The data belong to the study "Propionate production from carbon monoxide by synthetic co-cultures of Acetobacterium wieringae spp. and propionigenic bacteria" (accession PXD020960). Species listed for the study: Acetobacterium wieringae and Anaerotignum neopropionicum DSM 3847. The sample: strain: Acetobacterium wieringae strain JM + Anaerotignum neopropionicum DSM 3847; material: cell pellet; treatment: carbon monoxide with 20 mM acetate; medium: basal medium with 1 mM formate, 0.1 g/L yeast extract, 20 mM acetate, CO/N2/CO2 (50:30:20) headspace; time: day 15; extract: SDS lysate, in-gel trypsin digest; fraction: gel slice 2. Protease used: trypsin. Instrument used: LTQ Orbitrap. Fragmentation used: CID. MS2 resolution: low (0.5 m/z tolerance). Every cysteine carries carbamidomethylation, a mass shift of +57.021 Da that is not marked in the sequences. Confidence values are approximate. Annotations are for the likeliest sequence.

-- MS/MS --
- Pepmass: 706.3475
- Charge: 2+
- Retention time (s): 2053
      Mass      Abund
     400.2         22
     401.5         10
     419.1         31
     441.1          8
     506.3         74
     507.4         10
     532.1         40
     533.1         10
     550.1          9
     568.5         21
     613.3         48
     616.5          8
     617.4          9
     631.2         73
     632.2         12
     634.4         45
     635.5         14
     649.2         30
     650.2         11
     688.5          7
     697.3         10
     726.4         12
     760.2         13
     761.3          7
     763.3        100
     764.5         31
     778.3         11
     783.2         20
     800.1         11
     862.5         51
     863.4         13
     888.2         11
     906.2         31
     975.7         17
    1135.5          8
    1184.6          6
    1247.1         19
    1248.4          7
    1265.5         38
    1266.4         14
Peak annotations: 763.3 -> y6, 506.3 -> y4, 631.2 -> b5-H2O, 862.5 -> y7, 634.4 -> y5, 532.1 -> b4-H2O, 1265.5 -> b10, 764.5 -> y6 isotope, 419.1 -> b3-H2O, 906.2 -> b7, 649.2 -> b5, 568.5 -> y9++, 975.7 -> y8, 635.5 -> y5 isotope, 1266.4 -> b10 isotope, 863.4 -> y7 isotope, 760.2 -> b6-H2O, 632.2 -> b5-H2O isotope, 778.3 -> b6, 650.2 -> b5 isotope, 888.2 -> b7-H2O, 697.3 -> parent-H2O++, 507.4 -> y4 isotope, 533.1 -> b4-H2O isotope, 550.1 -> b4, 1135.5 -> y9, 1248.4 -> b10-NH3, 761.3 -> b6-H2O isotope
Candidate peptides:
1. EFCLVEQPYVK - 99%
Mods: only the fixed ones
Calculated mass: 1410.6853 Da
Share of listed intensity explained: 80%
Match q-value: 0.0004
Species: Anaerotignum neopropionicum
Precursor neutral mass: 1410.680 Da
Order not shown by the fragments: E1-F2, P8-V10